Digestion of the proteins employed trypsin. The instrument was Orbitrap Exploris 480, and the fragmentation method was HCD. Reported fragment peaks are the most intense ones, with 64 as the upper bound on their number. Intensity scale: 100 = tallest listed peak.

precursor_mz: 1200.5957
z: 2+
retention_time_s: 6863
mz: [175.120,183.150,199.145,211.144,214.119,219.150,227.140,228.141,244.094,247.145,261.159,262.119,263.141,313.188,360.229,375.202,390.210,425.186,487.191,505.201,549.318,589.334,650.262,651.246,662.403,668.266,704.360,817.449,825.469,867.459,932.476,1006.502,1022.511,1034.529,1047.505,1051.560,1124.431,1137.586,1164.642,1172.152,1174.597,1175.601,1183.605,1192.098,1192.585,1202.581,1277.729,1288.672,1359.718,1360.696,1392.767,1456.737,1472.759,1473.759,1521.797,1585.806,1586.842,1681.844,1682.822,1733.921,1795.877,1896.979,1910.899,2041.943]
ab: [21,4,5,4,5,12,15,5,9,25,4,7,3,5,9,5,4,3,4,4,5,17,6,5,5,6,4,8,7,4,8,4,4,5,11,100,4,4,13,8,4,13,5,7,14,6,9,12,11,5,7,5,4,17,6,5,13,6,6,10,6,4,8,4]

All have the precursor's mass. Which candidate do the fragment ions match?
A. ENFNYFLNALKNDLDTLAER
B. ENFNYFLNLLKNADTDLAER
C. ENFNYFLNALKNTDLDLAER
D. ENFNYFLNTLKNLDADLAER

A (ENFNYFLNALKNDLDTLAER). In terms of matched b and y ions, the counts are 11 for A, 7 for B, 8 for C and 6 for D.

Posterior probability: 0.99
Fragment matches: y1 at 175.120 | b2 at 244.094 | y3 at 375.202 | b4-H2O at 487.191 | b4 at 505.201 | y5 at 589.334 | b5-H2O at 650.262 | b5-NH3 at 651.246 | b5 at 668.266 | y6 at 704.360 | y7 at 817.449 | y8 at 932.476 | y10 at 1174.597 | p-NH3²⁺ at 1192.098 | y13 at 1472.759